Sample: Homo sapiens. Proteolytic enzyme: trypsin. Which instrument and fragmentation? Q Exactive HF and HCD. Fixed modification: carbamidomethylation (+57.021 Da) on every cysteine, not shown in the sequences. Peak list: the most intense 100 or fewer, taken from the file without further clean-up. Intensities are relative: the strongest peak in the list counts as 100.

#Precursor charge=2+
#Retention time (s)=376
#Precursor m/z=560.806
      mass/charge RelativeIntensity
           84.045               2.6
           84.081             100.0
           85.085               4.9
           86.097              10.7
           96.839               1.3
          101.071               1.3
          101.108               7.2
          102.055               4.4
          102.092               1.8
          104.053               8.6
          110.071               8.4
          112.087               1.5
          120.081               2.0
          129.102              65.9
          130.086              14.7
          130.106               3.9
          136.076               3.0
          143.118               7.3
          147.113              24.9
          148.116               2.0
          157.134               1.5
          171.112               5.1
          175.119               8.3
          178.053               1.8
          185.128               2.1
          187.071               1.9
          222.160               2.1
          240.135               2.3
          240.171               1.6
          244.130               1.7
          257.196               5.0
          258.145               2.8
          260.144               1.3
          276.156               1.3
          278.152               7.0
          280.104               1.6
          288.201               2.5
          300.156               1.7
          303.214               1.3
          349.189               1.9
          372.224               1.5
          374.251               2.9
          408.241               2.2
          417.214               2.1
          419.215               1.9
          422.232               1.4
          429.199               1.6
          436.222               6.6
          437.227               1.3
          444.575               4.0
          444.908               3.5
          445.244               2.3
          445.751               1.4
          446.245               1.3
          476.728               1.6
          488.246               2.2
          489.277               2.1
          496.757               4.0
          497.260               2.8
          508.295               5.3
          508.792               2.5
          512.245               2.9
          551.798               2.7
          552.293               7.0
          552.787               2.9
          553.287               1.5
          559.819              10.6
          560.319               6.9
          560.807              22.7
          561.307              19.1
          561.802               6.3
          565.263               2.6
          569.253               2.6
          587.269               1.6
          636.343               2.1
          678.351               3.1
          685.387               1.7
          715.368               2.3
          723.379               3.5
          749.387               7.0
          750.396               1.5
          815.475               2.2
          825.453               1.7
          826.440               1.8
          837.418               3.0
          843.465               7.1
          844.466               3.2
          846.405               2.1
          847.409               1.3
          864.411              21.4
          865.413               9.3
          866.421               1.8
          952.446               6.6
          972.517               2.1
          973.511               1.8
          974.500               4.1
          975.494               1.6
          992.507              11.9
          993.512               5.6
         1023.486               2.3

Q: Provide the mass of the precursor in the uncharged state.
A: Applying (m/z − 1.00728) × 2 yields 1119.597 Da.

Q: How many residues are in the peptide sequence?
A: A total of 10 residues.

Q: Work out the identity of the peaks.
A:
m/z 84.081: K-NH3 immonium
m/z 129.102: y1-H2O
m/z 147.113: y1
m/z 560.807: precursor++
m/z 864.411: y8
m/z 561.307: precursor++ isotope
m/z 130.086: y1-NH3
m/z 992.507: y9
m/z 86.097: L/I immonium
m/z 865.413: y8 isotope
m/z 104.053: M immonium
m/z 101.108: a1
m/z 278.152: y2
m/z 749.387: y7
m/z 552.293: precursor-NH3++
m/z 436.222: y4
m/z 993.512: y9 isotope
m/z 257.196: b2
m/z 85.085: K-NH3 immonium isotope
m/z 102.055: E immonium
m/z 974.500: b9
m/z 496.757: y9++
m/z 130.106: y1-H2O isotope
m/z 678.351: y6
m/z 497.260: y9++ isotope
m/z 551.798: precursor-H2O++
m/z 565.263: y5
m/z 84.045: E-H2O immonium
m/z 488.246: y9-NH3++
m/z 846.405: y8-H2O
m/z 148.116: y1 isotope
m/z 349.189: y3
m/z 866.421: y8 2nd isotope
m/z 825.453: b8-H2O
m/z 685.387: b6
m/z 300.156: int DAL
m/z 429.199: int DALE
m/z 240.171: b2-NH3
m/z 372.224: b3
m/z 750.396: y7 isotope
m/z 422.232: b8++
m/z 260.144: y2-H2O
m/z 437.227: y4 isotope
m/z 847.409: y8-H2O isotope

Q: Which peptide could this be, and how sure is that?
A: KKDALESAMK [99%]

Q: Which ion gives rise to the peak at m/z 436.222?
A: m/z 436.222 is labelled y4, which refers to the last 4 residues (SAMK), charge 1+.

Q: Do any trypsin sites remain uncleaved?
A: 2; cleavage was missed after K1 and K2.

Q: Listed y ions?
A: y1, y2, y3, y4, y5, y6, y7, y8 and y9.

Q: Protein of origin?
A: Protein transport protein Sec16A (SEC16A, O15027), residues 1630 to 1639.